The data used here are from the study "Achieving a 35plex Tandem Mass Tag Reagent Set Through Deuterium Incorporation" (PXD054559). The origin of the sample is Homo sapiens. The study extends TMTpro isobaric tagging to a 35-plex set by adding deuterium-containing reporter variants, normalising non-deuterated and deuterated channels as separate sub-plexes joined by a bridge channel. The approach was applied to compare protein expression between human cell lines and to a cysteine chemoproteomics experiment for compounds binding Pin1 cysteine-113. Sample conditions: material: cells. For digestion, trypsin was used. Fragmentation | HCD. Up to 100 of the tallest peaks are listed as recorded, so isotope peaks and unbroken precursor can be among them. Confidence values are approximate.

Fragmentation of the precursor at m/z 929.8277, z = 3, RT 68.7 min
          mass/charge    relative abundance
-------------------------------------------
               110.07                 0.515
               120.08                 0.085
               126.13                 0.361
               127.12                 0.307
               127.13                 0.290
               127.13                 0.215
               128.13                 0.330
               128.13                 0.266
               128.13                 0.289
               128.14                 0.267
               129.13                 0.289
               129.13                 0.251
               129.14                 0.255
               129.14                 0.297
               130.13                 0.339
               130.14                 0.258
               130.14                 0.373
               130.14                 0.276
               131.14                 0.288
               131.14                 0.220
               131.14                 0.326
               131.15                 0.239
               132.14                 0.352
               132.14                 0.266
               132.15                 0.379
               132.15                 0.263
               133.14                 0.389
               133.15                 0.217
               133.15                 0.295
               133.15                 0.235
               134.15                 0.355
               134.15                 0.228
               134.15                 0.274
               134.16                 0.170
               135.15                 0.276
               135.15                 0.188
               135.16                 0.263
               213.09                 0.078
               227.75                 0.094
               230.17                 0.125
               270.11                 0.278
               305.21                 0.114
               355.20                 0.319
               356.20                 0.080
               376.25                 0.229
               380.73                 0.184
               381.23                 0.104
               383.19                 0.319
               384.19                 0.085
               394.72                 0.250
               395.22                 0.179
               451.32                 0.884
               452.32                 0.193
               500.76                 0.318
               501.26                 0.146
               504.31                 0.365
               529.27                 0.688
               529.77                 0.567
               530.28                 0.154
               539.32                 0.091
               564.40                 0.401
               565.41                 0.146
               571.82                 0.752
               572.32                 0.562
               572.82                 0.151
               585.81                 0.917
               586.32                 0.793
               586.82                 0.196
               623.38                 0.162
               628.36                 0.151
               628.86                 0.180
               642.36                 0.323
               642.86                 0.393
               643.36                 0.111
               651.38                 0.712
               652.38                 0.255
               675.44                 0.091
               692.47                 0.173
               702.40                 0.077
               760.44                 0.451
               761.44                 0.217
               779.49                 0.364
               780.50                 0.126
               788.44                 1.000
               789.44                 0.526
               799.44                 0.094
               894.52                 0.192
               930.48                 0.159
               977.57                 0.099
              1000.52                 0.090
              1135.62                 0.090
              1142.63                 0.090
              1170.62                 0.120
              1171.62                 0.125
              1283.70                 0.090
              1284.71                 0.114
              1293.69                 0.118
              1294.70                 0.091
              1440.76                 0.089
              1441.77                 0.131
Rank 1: [TMTpro]-AQFHPDGLIFGTGTM[Oxidation]DSQIK[TMTpro] (confident)
Intensity explained: 89% | Cleavages seen: 13 of 19 | Taxon: Homo sapiens | Neutral mass: 2786.461 Da | Order not shown by the fragments: P5-D6, F10-M15
Explained peaks:
- b4+, 788.44
- b8++, 585.81
- y1+, 451.32
- b8++ M+1, 586.32
- b3+, 651.38
- b7++, 529.27
- b7++ M+1, 529.77
- b4+ M+1, 789.44
- imm(H), 110.07
- a4+, 760.44
- y2+, 564.40
- b9++ M+1, 642.86
- reporter, 133.14
- reporter, 132.15
- reporter, 130.14
- b2+, 504.31
- y4+, 779.49
- reporter, 126.13
- reporter, 134.15
- reporter, 132.14
- reporter, 130.13
- reporter, 128.13
- reporter, 131.14
- b9++, 642.36
- internal PDGL, 383.19
- b6++, 500.76
- reporter, 127.12
- reporter, 129.14
- reporter, 133.15
- reporter, 127.13
- reporter, 129.13
- reporter, 128.13
- reporter, 131.14
- internal PDG, 270.11
- reporter, 135.15
- reporter, 130.14
- reporter, 134.15
- reporter, 128.14
- reporter, 128.13
- reporter, 132.14
- reporter, 135.16
- reporter, 132.15
- reporter, 130.14
- b3+ M+1, 652.38
- reporter, 129.14
- reporter, 129.13
- b4++, 394.72
- reporter, 131.15
- reporter, 133.15
- b1+, 376.25
- reporter, 134.15
- reporter, 131.14
- a4+ M+1, 761.44
- reporter, 133.15
- reporter, 127.13
- b8++ M+2, 586.82
- y1+ M+1, 452.32
- y5+, 894.52
- reporter, 135.15
- b4++ M+1, 395.22
- y3+, 692.47
- reporter, 134.16
- a3+, 623.38
- b7++ M+2, 530.28
- y2+ M+1, 565.41
- b6++ M+1, 501.26
- y11-CH4SO+ M+1, 1441.77
- y4+ M+1, 780.50
- b8+ M+1, 1171.62
- b8+, 1170.62
- y10-CH4SO+, 1293.69
- intact tag, 305.21
- b9+ M+1, 1284.71
- b9++ M+2, 643.36
- y6-CH4SO+, 977.57
- y10-CH4SO+ M+1, 1294.70
- y3-NH3+, 675.44
- b6+, 1000.52
- b9+, 1283.70
- y8-CH4SO+, 1135.62
- a8+, 1142.63
- y11-CH4SO+, 1440.76
- imm(F), 120.08
- internal PDGL M+1, 384.19
- internal PD, 213.09